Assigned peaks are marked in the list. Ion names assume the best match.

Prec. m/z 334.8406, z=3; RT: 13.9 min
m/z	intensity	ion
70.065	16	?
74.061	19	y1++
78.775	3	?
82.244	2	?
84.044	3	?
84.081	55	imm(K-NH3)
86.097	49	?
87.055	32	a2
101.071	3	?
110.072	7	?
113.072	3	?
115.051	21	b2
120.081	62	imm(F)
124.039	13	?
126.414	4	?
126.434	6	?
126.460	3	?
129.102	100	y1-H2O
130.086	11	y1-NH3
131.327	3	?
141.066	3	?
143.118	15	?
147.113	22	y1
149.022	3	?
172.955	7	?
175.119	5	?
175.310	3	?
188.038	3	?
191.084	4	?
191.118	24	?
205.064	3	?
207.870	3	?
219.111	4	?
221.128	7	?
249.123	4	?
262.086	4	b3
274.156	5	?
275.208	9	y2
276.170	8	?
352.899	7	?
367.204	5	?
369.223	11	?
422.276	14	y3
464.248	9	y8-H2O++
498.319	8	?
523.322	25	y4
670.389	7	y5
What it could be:
#1 GGM(ox)AFTFKK: 0.99
Modified residues: oxidation on M3
Elemental formula: C46H71N11O12S
Share of listed intensity explained: 61%
Bonds covered: 7 of 8
From protein: Phosphoglycerate kinase (SMACR_03048, A0A8S8ZW14)
Taxon: Sordaria macrospora
Measured neutral mass: 1001.500 Da
Specificity: one end was not made by the enzyme
Stretches of unproven order: none

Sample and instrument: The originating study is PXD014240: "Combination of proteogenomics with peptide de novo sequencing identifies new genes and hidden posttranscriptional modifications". The sample is from Sordaria macrospora. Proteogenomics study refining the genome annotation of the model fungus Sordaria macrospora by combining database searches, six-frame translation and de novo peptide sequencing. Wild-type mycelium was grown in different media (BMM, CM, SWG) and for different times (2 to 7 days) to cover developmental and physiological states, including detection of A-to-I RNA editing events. The sample: strain: R19027 (wild type); genotype: wild type; genome: PRJNA391581; material: mycelium; time: 7 days; medium: BMM liquid medium; method: trypsin digestion, pH 8. Peptides were generated by digestion with trypsin.